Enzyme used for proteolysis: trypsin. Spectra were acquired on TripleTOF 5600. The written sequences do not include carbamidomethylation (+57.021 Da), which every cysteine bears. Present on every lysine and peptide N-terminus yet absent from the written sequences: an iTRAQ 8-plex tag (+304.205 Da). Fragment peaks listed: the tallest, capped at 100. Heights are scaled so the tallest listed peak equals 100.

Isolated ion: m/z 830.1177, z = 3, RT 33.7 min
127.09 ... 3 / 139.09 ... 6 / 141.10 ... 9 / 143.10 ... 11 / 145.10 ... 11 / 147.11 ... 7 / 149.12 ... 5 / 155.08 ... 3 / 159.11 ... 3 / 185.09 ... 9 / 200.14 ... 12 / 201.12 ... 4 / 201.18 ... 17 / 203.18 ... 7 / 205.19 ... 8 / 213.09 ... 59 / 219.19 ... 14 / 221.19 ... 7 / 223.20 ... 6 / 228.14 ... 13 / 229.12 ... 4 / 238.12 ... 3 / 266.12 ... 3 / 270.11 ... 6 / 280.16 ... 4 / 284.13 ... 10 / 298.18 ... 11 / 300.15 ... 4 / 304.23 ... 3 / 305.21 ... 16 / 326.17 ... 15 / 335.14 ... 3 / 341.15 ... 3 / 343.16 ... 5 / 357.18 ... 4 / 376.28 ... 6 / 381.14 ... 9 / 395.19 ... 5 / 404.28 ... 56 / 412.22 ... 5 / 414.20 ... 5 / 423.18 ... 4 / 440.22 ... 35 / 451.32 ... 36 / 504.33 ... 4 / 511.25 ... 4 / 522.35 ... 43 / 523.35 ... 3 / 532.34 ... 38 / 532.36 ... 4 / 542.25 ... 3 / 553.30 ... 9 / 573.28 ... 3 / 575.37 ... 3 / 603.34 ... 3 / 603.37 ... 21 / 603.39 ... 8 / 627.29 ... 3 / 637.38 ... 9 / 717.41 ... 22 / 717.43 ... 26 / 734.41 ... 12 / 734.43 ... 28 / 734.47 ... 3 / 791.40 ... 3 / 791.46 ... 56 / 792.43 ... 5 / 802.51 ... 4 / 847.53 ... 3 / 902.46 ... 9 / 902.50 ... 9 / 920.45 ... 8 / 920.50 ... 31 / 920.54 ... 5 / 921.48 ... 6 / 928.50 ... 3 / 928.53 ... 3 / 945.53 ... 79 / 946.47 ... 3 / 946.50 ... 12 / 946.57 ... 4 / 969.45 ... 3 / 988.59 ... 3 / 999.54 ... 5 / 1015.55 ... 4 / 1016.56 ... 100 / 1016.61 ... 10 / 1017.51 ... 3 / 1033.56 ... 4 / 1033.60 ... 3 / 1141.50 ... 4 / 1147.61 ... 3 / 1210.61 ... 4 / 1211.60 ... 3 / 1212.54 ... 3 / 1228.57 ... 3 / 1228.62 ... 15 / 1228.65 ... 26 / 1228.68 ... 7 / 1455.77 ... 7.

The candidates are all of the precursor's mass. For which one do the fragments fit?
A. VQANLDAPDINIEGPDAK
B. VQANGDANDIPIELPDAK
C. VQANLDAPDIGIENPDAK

Answer: A

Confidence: very strong, 99%
Fragment matches: {"127.09": "internal GP-CO", "155.08": "internal GP", "185.09": "internal PD-CO", "201.12": "internal LD-CO", "213.09": "internal PD", "229.12": "internal LD", "270.11": "internal GPD", "284.13": "internal DAP", "305.21": "tag ion", "326.17": "internal PDI", "343.16": "internal NLD", "357.18": "internal NIE", "376.28": "a1", "404.28": "b1", "414.20": "internal ANLD", "451.32": "y1", "522.35": "y2", "532.34": "b2", "553.30": "internal PDINI", "575.37": "a3", "603.37": "b3", "637.38": "y3", "717.41": "y4-NH3", "717.43": "b4", "734.43": "y4", "791.46": "y5", "902.50": "y6-H2O", "920.50": "y6", "928.50": "b6-NH3", "945.53": "b6", "999.54": "b7-NH3", "1016.56": "b7", "1033.60": "y7", "1147.61": "y8", "1211.60": "b9-NH3", "1228.65": "b9", "1455.77": "b11"}